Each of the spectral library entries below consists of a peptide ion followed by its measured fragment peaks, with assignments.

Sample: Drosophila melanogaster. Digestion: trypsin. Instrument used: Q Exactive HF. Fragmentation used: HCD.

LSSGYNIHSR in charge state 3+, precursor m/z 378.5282
80.75, 5;
86.10, 100 [imm. L/I];
99.03, 5;
108.73, 7;
110.07, 5 [imm. H];
136.08, 38 [imm. Y];
146.78, 4;
147.08, 11;
166.92, 6;
173.13, 14 [a2+];
175.12, 12 [y1+];
193.10, 7;
199.14, 6;
201.12, 6 [b2+];
214.08, 11;
218.83, 12;
235.53, 5;
262.15, 20 [y2+];
263.10, 5;
265.07, 5;
278.11, 6 [int. YN];
300.95, 6;
303.48, 22;
399.21, 38 [y3+];
423.72, 12 [y7++];
467.23, 8 [y8++];
512.29, 19 [y4+];
557.30, 9;
586.26, 6;
626.34, 44 [y5+];
789.40, 11 [y6+];
846.42, 18 [y7+]
Confidence: very strong

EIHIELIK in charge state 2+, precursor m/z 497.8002
69.07, 4;
70.07, 15;
72.08, 30;
74.06, 4;
84.05, 10 [imm. E-H2O];
84.08, 29 [imm. K-NH3];
86.10, 100 [imm. L/I];
101.07, 5;
102.06, 8 [a1+];
110.07, 31 [imm. H];
120.08, 12;
129.07, 8;
129.10, 46 [y1-H2O+];
130.09, 40 [y1-NH3+];
136.08, 10;
147.11, 60 [y1+];
147.64, 3;
166.06, 4;
173.13, 18;
175.12, 6;
185.17, 11;
187.11, 5;
194.06, 3;
197.13, 11;
199.18, 5;
201.12, 5;
213.16, 6;
215.14, 50 [a2+];
218.85, 9;
223.16, 6 [int. IH-CO];
234.15, 4;
240.10, 7;
243.13, 11 [b2+];
251.15, 11 [int. IH];
260.20, 14 [y2+];
279.15, 4;
303.48, 11;
314.17, 6;
334.19, 4;
347.23, 4;
356.22, 8 [int. IEL];
362.18, 21 [b3-H2O+];
373.28, 7 [y3+];
376.74, 42 [y6++];
380.19, 25 [b3+];
463.03, 4;
475.27, 11 [b4-H2O+];
488.80, 28 [precursor-H2O++];
493.28, 22 [b4+];
502.32, 13 [y4+];
505.22, 5;
510.29, 6;
548.23, 4;
604.31, 30 [b5-H2O+];
606.36, 11;
615.41, 24 [y5+];
622.32, 20 [b5+];
642.39, 7;
707.41, 5 [a6+];
717.40, 17 [b6-H2O+];
735.41, 16 [b6+];
752.47, 22 [y6+];
781.42, 5;
783.08, 4
Confidence: very strong

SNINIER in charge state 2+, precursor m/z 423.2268
60.05, 55 [a1+];
65.64, 6;
70.03, 5;
71.61, 5;
72.08, 6;
77.10, 5;
86.10, 45 [imm. L/I];
94.90, 5;
107.33, 5;
110.07, 8;
115.05, 13;
120.08, 10;
122.05, 5;
123.72, 6;
148.45, 5;
157.06, 32;
164.71, 7;
167.05, 11;
173.13, 9;
174.09, 7 [a2+];
175.12, 37 [y1+];
183.11, 6;
184.17, 7;
185.06, 13 [b2-NH3+];
200.14, 12 [int. NI-CO];
202.08, 100 [b2+];
218.22, 15;
228.14, 12 [int. NI];
245.07, 5;
270.15, 19;
287.14, 5 [y2-NH3+];
303.48, 20;
304.16, 22 [y2+];
315.17, 7 [b3+];
343.64, 6;
349.35, 5;
367.16, 9;
410.65, 5;
417.25, 37 [y3+];
482.51, 6;
495.81, 5;
514.26, 19 [y4-NH3+];
531.29, 90 [y4+];
644.38, 45 [y5+]
Confidence: very strong